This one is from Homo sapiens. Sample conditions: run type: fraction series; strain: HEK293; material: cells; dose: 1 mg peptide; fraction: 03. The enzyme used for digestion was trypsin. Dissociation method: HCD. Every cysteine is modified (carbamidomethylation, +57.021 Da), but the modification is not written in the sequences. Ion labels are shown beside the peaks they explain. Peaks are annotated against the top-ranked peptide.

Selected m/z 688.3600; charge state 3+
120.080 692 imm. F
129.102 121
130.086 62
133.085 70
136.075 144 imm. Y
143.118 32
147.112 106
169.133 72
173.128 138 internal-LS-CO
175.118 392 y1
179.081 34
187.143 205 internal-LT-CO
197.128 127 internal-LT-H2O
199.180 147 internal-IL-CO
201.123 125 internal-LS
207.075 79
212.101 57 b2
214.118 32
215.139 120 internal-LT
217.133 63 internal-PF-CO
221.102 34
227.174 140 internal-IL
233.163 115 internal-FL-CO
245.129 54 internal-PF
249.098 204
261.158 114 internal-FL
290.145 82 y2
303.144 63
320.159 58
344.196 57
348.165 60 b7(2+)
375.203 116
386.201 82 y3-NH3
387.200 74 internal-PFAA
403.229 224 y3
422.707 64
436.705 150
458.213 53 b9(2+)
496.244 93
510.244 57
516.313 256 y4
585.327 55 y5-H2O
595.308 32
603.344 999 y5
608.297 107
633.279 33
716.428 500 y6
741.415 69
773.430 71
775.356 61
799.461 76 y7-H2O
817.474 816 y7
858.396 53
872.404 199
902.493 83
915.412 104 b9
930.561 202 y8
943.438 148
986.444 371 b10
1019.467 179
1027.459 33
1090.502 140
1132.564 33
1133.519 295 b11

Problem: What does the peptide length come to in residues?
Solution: Peptide length = 19 residues.

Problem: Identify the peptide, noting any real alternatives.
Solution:
#1 (carb)-APFAAHGYGAFLTLSILDR (near certain)

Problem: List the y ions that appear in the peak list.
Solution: y1, y2, y3, y4, y5, y6, y7 and y8.

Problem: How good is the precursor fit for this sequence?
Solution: That is an error of -2.6 ppm, since the calculated m/z is 688.3618.